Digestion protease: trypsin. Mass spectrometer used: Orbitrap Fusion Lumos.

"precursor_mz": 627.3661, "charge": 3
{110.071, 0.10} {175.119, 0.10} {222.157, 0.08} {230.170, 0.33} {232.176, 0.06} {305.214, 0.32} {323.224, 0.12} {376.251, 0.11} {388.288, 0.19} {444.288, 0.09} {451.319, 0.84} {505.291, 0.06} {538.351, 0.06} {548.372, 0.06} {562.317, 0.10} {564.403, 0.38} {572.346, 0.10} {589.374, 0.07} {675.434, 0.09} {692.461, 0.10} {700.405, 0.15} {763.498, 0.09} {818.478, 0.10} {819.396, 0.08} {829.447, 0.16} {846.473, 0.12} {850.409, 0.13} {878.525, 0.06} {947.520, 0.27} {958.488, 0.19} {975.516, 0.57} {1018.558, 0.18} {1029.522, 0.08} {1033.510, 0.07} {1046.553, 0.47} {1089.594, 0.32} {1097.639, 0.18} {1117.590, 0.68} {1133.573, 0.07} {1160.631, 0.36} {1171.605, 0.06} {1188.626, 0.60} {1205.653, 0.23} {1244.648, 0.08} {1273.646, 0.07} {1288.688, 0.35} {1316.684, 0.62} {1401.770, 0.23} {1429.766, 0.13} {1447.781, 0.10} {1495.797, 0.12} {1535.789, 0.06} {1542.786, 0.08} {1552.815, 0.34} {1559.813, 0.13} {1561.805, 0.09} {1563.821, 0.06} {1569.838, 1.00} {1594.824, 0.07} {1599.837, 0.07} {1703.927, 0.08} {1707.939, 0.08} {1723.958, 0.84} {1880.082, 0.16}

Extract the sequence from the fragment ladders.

Neutral precursor mass: 1879.076 Da, from m/z 627.3661 at charge 3+.

Stepping through the y ions from the C-terminus, beginning from water plus a proton (19.018):
y1 451.319: +432.301 = K(+304.21)
y2 564.403: +113.084 = L/I
y3 692.461: +128.058 = Q
y4 763.498: +71.037 = A
What is left from the last y ion to MH+: 1116.59 = a gap that this step does not resolve

b ions in order from the N-terminus, measured from a proton (1.007):
b2 589.374: +588.367 = a gap consistent with Q + R, after taking off the terminal +304.21
b4 846.473: +257.099 = a gap consistent with A + W, or C(+57.02) + P, or E + Q
b5 975.516: +129.043 = E
b6 1046.553: +71.037 = A
b7 1117.590: +71.037 = A
b8 1188.626: +71.036 = A
b9 1316.684: +128.058 = Q
b10 1429.766: +113.082 = L/I
How far from the last b ion to MH+ minus water? 432.31 = K(+304.21)

Partial sequence: (588.367 Da)(257.099 Da)EAAAQLK(+304.21). Any L could be I.

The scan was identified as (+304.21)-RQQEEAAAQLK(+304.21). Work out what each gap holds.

(+304.21)-RQ accounts for the 588.367 gap (calc. 588.367).
QE accounts for the 257.099 gap (calc. 257.101).
Total: 1879.077 Da calculated, 1879.076 Da from the precursor.

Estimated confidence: 0.99
Assignments: 305.21 (tag ion); 451.32 (y1); 564.40 (y2); 572.35 (b2-NH3); 589.37 (b2); 675.43 (y3-NH3); 692.46 (y3); 700.41 (b3-NH3); 763.50 (y4); 818.48 (a4); 829.45 (b4-NH3); 846.47 (b4); 947.52 (a5); 958.49 (b5-NH3); 975.52 (b5); 1018.56 (a6); 1029.52 (b6-NH3); 1046.55 (b6); 1089.59 (a7); 1117.59 (b7); 1160.63 (a8); 1171.61 (b8-NH3); 1188.63 (b8); 1288.69 (a9); 1316.68 (b9); 1401.77 (y10-H2O); 1429.77 (b10); 1880.08 (precursor)